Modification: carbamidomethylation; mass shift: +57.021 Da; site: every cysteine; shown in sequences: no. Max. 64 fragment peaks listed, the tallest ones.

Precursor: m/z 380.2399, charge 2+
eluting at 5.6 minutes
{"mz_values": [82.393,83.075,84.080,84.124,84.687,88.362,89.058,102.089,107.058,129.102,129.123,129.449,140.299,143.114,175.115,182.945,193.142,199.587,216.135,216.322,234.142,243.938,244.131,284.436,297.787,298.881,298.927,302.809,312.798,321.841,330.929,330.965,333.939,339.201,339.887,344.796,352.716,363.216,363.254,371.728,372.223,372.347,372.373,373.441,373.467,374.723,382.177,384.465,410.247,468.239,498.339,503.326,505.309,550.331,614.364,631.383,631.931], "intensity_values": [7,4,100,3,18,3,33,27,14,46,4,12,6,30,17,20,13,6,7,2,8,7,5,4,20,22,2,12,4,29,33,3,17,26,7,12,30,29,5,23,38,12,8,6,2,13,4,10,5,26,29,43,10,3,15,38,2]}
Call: KQGLVSK
Posterior probability: 0.90
Close rivals: n/a
Molecular formula: C33H62N10O10
Mass error: +0.3 ppm
Matched intensity: 29%
Cleavages seen: 3 of 6
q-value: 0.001
Protein's organism: Haloferax mediterranei
Stretches of unproven order: G3-V5, S6-K7
Peak identities:
| m/z | ion |
|---|---|
| 234.142 | y2 |
| 503.326 | y5 |
| 631.383 | y6 |
| 129.102 | y1-H2O |
| 216.135 | y2-H2O |
| 410.247 | b4-NH3 |
| 371.728 | precursor-NH3(2+) |
| 84.080 | Imm-K-NH3 |

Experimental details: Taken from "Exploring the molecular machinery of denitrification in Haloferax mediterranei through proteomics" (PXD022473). The sample is from Haloferax mediterranei ATCC 33500. Sample details: strain: R-4 (ATCC 33500); material: membrane fraction (detergent micelles); genotype: wild type; treatment: anaerobic with 50 mM nitrate (denitrifying); time: 6 days anaerobic incubation; medium: 20% salt water with 0.5% yeast extract; extract: Triton X-100 solubilised membrane proteins; method: reversed-phase peptide LC, positive ESI QTOF, Auto MS/MS. Protease: trypsin. Method used for fragmentation: CID.